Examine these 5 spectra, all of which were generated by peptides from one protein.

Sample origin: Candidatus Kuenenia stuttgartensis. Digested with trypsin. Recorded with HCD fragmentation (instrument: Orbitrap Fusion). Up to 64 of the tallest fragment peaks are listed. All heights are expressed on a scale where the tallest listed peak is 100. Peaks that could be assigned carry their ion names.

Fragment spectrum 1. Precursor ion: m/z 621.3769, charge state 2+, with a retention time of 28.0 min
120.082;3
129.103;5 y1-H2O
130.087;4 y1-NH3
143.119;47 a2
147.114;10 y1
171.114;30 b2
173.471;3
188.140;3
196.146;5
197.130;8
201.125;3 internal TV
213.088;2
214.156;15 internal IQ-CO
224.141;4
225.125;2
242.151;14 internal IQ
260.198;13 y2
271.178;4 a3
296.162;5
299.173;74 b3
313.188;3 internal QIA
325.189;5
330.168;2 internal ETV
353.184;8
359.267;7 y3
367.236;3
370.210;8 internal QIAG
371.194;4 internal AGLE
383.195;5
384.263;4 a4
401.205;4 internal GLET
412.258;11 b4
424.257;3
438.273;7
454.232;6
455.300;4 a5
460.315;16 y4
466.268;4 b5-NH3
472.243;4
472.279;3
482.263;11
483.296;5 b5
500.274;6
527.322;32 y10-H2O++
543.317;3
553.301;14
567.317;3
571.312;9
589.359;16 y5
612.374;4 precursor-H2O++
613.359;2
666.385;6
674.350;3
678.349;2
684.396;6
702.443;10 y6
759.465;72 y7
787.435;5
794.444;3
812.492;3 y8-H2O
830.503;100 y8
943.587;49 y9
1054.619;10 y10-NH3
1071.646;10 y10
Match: GIQIAGLETVIK
Posterior probability: 99%

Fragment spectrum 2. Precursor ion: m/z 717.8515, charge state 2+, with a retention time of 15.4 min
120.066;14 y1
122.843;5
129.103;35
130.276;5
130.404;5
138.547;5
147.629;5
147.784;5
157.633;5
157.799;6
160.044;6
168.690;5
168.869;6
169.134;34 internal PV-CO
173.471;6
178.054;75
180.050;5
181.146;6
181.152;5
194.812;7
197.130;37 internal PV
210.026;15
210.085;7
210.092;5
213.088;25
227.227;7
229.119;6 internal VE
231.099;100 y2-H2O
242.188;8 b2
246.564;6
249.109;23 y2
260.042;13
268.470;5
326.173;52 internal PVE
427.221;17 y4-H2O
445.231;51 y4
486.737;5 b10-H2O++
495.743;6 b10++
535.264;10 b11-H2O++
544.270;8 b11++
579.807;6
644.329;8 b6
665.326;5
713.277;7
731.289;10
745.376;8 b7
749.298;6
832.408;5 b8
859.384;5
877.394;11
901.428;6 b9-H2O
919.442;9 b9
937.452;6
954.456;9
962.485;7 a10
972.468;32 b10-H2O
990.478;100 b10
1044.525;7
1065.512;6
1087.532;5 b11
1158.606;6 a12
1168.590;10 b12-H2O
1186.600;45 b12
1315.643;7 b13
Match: LKSGEETSSAPVET
Posterior probability: 99%

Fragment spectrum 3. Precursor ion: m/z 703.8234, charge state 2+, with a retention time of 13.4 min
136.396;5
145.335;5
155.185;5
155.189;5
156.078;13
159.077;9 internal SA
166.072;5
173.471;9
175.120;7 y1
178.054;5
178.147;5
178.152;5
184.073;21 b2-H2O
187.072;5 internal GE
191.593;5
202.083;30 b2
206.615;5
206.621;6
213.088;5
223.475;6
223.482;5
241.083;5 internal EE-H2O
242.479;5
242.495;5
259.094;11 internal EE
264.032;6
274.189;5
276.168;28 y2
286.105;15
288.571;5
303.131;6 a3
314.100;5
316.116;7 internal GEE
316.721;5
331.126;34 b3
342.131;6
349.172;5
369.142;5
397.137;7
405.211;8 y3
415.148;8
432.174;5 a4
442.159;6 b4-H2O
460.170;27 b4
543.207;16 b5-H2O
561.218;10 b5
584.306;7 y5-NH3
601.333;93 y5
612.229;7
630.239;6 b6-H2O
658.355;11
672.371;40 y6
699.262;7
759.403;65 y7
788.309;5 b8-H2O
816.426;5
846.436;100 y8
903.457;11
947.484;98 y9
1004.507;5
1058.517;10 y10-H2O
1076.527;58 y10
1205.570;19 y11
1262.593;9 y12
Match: [Carbamidomethyl]-SGEETSSAPVETR
Posterior probability: 90%

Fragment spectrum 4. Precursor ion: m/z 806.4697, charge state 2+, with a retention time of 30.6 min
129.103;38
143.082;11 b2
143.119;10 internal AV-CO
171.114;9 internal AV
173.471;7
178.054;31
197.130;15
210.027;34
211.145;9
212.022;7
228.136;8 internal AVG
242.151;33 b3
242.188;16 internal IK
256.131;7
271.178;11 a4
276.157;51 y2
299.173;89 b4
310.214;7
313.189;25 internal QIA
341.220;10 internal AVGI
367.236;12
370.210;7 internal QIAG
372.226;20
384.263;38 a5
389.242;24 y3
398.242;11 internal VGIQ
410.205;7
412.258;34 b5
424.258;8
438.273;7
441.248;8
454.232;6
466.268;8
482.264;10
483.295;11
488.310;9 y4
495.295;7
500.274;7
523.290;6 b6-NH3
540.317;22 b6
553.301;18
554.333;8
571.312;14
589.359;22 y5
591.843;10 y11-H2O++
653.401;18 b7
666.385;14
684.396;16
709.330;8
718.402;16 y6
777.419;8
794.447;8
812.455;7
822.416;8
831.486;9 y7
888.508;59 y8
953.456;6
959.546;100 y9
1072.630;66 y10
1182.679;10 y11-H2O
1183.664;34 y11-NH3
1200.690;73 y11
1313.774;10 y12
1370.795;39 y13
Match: AAVGIQIAGLETVIKE
Posterior probability: 99%

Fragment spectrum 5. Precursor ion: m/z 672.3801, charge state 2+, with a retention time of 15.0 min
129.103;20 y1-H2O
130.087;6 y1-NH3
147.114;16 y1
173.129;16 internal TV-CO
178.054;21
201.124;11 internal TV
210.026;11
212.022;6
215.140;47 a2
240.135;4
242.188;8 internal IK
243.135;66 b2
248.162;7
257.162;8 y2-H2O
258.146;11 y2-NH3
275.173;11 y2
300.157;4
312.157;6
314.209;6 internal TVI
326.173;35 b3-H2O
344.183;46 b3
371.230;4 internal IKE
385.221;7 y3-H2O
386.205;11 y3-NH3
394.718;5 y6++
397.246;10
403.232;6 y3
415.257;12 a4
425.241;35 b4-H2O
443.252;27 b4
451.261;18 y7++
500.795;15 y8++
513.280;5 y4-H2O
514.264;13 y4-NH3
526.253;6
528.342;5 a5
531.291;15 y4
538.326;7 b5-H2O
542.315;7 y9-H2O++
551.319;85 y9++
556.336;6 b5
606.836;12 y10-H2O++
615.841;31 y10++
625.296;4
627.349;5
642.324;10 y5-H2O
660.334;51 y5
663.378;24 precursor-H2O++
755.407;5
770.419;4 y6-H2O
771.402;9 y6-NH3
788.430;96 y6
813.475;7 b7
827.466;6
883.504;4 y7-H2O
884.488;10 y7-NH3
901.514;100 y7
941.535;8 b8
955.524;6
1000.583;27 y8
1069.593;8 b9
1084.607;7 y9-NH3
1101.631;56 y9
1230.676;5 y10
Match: LETVIKEQQQK
Posterior probability: 99%

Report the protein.
Exonuclease SbcC (KsCSTR_07100, Q1PZM2, Kuenenia stuttgartiensis).

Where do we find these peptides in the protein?
AAVGIQIAGLETVIKE (107-122), GIQIAGLETVIK (110-121), LETVIKEQQQK (116-126), LKSGEETSSAPVET (204-217), SGEETSSAPVETR (206-218).

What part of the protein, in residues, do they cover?
13%, that is 35 of 269 residues.